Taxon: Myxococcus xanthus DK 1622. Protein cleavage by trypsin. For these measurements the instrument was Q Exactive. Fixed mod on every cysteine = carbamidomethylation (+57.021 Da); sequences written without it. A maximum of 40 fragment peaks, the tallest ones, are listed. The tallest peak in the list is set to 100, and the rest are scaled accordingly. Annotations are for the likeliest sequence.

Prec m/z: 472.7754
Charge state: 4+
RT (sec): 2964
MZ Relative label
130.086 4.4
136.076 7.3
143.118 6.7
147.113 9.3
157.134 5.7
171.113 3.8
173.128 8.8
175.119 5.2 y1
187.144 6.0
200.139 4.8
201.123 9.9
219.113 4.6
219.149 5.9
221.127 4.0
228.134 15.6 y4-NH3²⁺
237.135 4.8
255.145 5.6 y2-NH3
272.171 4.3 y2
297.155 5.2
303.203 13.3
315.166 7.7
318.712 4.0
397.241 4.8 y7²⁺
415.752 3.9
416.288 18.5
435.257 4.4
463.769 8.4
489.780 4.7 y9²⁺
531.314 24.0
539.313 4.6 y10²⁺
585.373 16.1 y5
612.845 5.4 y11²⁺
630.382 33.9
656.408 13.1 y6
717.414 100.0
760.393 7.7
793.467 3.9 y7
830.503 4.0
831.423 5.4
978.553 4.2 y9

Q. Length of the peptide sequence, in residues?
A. 17 residues in total.

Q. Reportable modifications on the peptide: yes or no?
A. No.

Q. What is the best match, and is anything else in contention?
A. {"VKVHTVFVANHALSLPR": "90%"}
Looks chimeric with: GGLSVDIGVK (2+, m/z 472.77): y1 (147.113); y3 (303.203); b4 (315.166); y4 (416.288); y5 (531.314); y6 (630.382); y7 (717.414); y8 (830.503)